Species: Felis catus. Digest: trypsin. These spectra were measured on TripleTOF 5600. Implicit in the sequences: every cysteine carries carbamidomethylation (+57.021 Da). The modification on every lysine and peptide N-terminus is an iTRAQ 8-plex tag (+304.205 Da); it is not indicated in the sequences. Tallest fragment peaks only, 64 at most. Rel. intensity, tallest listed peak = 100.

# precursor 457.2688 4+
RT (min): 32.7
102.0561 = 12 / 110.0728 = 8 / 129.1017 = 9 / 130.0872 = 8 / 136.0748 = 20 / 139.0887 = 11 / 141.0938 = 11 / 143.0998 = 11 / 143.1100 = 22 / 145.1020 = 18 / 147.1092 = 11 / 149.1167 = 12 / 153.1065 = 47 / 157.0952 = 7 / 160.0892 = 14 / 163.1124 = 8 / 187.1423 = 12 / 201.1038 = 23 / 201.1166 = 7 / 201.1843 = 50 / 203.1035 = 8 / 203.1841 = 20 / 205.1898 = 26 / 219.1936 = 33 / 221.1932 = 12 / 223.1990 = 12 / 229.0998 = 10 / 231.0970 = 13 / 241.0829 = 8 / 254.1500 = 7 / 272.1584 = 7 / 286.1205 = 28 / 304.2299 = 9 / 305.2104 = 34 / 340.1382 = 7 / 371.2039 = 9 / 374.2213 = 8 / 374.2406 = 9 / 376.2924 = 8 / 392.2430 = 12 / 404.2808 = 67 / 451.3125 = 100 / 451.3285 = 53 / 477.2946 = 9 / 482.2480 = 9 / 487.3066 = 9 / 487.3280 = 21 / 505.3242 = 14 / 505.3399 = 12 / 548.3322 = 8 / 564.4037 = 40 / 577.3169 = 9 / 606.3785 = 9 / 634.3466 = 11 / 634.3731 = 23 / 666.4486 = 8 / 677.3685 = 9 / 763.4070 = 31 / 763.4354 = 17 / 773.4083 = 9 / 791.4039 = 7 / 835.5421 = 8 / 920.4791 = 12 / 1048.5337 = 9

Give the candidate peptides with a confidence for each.
VTEEPMGITLK
Assignment confidence: confident, 99%
Lower-ranked matches: none

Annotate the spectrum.
451.3125 -> y1, 404.2808 -> b1, 564.4037 -> y2, 305.2104 -> intact tag, 763.4070 -> b4, 286.1205 -> int PMG, 634.3731 -> b3, 505.3242 -> b2, 102.0561 -> imm E, 1048.5337 -> b7, 606.3785 -> a3, 835.5421 -> y5, 376.2924 -> a1, 254.1500 -> int GIT-18, 272.1584 -> int GIT